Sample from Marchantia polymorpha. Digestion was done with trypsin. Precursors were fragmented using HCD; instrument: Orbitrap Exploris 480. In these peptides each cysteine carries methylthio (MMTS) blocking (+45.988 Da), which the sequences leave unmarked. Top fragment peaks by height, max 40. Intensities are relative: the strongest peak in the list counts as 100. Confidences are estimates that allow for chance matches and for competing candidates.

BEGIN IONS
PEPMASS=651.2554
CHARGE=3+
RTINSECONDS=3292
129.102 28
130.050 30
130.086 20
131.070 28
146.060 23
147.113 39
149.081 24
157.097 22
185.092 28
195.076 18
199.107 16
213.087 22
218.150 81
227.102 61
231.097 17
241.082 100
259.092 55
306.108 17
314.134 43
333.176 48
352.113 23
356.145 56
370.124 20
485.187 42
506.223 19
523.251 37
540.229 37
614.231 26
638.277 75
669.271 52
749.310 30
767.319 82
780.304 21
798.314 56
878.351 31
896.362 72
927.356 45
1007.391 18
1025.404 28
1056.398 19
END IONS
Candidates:
* SPEPEEEEEEEDW(kyn)DAK: fair, 80%
* PSEPEEEEEEEDW(kyn)DAK: speculative, 10%
Measured neutral mass: 1950.744 Da
Assigned peaks, assuming the first: y1-H2O 129.102; y1-NH3 130.086; y1 147.113; a2 157.097; b2 185.092; PE-CO internal 199.107; y2 218.150; PE internal 227.102; EE-CO internal 231.097; EE-H2O internal 241.082; EE internal 259.092; DW(kyn) internal 306.108; b3 314.134; y3 333.176; EPE internal 356.145; EPEE internal 485.187; y4-NH3 506.223; y4 523.251; b5 540.229; PEEEE internal 614.231; y5 638.277; b6 669.271; y6-H2O 749.310; y6 767.319; b7-H2O 780.304; b7 798.314; y7-H2O 878.351; y7 896.362; b8 927.356; y8-H2O 1007.391; y8 1025.404; b9 1056.398